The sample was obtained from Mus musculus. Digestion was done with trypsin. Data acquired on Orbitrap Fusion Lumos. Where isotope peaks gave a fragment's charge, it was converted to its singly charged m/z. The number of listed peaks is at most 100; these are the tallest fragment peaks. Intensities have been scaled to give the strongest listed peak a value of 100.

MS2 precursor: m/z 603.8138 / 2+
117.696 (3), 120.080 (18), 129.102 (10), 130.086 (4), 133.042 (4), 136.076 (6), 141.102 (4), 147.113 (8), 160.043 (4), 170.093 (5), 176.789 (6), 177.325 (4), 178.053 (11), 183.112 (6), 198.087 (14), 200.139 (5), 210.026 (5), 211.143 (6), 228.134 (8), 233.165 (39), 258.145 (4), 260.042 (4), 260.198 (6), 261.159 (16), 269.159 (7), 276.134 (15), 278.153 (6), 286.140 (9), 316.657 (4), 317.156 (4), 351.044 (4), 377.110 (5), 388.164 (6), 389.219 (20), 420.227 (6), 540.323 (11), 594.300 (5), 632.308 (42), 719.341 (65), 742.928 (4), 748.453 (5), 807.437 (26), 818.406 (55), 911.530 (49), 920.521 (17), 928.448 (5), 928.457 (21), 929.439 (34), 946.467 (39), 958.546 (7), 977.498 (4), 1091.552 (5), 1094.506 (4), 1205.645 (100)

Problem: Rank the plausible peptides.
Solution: LFQVSPDC(+57.02)LK [almost certain]

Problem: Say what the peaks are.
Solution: {"imm F": 120.080, "y(1)-H2O": 129.102, "y(1)-NH3": 130.086, "imm C(cam)": 133.042, "y(1)": 147.113, "internal QV-CO": 200.139, "internal QV": 228.134, "a(2)": 233.165, "y(2)": 260.198, "b(2)": 261.159, "internal FQ": 276.134, "y(5)^2": 316.657, "b(3)": 389.219, "y(3)": 420.227, "y(5)": 632.308, "y(6)": 719.341, "y(7)": 818.406, "y(8)-H2O": 928.457, "y(8)-NH3": 929.439, "y(8)": 946.467}

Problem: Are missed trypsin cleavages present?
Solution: None were missed.

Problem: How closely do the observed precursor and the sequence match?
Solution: Expected m/z 603.8130; deviation +1.3 ppm.

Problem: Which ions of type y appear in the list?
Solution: y1, y2, y3, y5, y6, y7 and y8.